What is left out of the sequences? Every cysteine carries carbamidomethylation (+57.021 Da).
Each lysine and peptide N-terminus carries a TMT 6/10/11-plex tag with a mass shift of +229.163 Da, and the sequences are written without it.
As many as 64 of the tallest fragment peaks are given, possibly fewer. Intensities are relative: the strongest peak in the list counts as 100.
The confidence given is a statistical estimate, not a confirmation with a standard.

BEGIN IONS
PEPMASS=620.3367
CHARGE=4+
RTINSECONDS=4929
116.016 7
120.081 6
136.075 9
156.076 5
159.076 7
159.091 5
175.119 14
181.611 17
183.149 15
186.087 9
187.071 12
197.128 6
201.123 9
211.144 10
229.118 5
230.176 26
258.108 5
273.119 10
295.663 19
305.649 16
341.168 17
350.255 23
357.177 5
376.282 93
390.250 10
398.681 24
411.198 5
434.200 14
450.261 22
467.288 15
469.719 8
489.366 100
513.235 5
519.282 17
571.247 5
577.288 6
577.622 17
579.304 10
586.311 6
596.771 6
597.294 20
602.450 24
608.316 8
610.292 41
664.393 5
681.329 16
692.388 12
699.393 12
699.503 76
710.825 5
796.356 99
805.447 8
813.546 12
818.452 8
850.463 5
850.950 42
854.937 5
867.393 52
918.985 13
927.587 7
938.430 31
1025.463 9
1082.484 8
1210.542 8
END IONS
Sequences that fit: {"GYCADAASGQLDLNNPLIK": "99%"}
Calculated mass: 2477.2990 Da; Mass error: +7.5 ppm; Intensity explained: 62%; Backbone bonds with an ion: 15 of 18; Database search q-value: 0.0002; Protein: D-mannonate oxidoreductase (uxuB, P39160); Protein positions: 131-149; Organism: Escherichia coli; Precursor neutral mass: 2477.318 Da
Annotation:
489.366: y(2)
796.356: b(5)
376.282: y(1)
699.503: y(4)
867.393: b(6)
610.292: b(3)
938.430: b(7)
602.450: y(3)
350.255: y(4)++
450.261: b(2)
681.329: b(4)
183.149: internal PL-CO
187.071: internal AD
813.546: y(5)
211.144: internal PL
186.087: internal GQ
201.123: internal LD-CO
136.075: imm(Y)
1025.463: b(8)
1082.484: b(9)
1210.542: b(10)
159.076: internal AS
927.587: y(6)
229.118: internal LD
258.108: internal ADA
357.177: internal QLD

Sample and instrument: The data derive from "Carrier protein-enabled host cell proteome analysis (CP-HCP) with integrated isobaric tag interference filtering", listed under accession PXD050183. Biological source: Escherichia coli. Conditions of this sample: strain: DH5-alpha; material: cell lysate digest; medium: LB broth. For digestion, trypsin was used. Spectra from Orbitrap Fusion, fragmentation method HCD.